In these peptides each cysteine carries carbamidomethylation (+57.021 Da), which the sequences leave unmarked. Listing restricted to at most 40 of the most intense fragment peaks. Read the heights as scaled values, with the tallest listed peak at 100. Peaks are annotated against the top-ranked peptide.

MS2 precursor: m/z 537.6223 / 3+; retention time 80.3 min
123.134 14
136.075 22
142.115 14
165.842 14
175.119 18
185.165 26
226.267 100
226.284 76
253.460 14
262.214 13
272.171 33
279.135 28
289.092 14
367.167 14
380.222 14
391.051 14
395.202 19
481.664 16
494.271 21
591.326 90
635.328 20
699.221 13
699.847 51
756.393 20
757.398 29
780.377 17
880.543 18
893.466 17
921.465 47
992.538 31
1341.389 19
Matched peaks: 175.119 y(1)+; 395.202 y(3)+; 494.271 y(4)+; 591.326 y(5)+; 699.847 y(12)++; 756.393 y(13)++; 921.465 b(8)+; 185.165 a(2)+; 893.466 a(8)+; 136.075 immonium Y
Leading candidate: VLEQLTSQVPVYGR with a sodium ion in place of a proton (+21.982 Da) (unlocalised) (very likely, 90%)
Precursor neutral mass: 1609.845 Da

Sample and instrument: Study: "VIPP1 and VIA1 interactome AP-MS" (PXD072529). The study covers Synechocystis sp. PCC 6803 and Chlamydomonas reinhardtii. The sample: extract: co-immunoprecipitation eluate, in-gel trypsin digest. Proteolysis was carried out with trypsin. The fragmentation method was HCD.